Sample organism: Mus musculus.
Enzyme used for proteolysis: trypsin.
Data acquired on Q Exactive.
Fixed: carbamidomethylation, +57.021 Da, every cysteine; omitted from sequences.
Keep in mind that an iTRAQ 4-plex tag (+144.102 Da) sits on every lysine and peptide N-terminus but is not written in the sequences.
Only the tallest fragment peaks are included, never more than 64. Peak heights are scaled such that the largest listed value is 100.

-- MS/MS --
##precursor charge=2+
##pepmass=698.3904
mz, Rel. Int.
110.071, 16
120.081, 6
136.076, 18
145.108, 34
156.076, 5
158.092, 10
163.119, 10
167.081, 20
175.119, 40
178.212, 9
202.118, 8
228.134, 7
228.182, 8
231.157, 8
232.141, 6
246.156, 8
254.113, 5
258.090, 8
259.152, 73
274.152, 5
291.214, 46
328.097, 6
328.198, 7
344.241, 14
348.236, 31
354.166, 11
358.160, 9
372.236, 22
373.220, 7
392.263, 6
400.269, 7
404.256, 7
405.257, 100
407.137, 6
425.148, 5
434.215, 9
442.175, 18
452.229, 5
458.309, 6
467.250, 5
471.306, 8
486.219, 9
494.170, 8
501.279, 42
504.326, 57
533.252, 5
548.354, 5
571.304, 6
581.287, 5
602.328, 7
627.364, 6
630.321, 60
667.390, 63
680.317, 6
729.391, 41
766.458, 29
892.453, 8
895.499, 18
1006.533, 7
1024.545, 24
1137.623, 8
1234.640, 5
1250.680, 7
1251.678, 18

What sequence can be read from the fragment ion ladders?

The neutral mass calculated from the precursor m/z 698.3904 and charge 2+ is 1394.766 Da.

y ions: C-terminus first, starting mass water plus a proton (19.018):
y1 291.214: +272.196 = K(+144.10)
y2 348.236: +57.022 = G
y3 405.257: +57.021 = G
y4 504.326: +99.069 = V
y5 667.390: +163.064 = Y
y6 766.458: +99.068 = V
y7 895.499: +129.041 = E
y8 1024.545: +129.046 = E
y9 1137.623: +113.078 = L/I
Gap between the last y ion and the whole peptide (MH+): 258.15 = N with the terminal +144.10

b series, read from the N-terminus, starting from a proton (1.007):
b1 259.152: +258.145 = N with the terminal +144.10
b2 372.236: +113.084 = L/I
b3 501.279: +129.043 = E
b4 630.321: +129.042 = E
b5 729.391: +99.070 = V
b6 892.453: +163.062 = Y

Match = NIEEVYVGGK, mass (calc.) = 1394.765 Da. The ladders do not distinguish L from I.

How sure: 99%
Annotated peaks: 136.076 Imm-Y; 145.108 cleaved tag; 231.157 a1; 259.152 b1; 291.214 y1; 344.241 a2; 348.236 y2; 358.160 int. EEV; 372.236 b2; 405.257 y3; 501.279 b3; 504.326 y4; 602.328 a4; 630.321 b4; 667.390 y5; 729.391 b5; 766.458 y6; 892.453 b6; 895.499 y7; 1006.533 y8-H2O; 1024.545 y8; 1137.623 y9